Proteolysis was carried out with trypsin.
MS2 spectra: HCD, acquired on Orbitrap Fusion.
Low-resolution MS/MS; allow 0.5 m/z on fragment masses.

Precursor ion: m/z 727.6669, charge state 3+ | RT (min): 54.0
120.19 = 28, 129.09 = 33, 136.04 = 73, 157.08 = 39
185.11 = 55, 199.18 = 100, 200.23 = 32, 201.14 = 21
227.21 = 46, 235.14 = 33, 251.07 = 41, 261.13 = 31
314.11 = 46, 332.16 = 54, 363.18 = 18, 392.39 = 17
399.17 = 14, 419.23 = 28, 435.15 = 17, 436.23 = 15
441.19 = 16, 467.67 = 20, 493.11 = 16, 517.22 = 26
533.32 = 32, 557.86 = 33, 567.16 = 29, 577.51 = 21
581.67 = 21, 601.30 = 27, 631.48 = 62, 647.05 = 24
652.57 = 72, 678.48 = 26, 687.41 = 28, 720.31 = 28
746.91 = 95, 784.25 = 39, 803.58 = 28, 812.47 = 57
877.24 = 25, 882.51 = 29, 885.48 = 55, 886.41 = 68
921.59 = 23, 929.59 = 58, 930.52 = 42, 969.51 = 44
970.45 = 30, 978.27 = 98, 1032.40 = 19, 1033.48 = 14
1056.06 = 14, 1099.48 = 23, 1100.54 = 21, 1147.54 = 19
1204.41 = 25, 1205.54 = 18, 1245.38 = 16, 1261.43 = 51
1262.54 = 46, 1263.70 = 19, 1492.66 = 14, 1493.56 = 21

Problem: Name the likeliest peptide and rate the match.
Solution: IIPSFMCQGGDFTNHNGTGGK
Confidence in the match: high
Alternative assignments: -

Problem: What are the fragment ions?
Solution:
120.19,imm(F)
129.09,y1-H2O+
199.18,a2+
227.21,b2+
261.13,y3+
419.23,y5+
517.22,y10++
533.32,y6+
631.48,y13++
652.57,y19+++
746.91,y15++
784.25,y8+
812.47,y16++
885.48,y9+
929.59,y18++
978.27,y19++
1032.40,y10+
1033.48,y10+ M+1
1147.54,y11+
1204.41,y12+
1205.54,y12+ M+1
1261.43,y13+
1262.54,y13+ M+1
1492.66,y15+
1493.56,b14-H2O+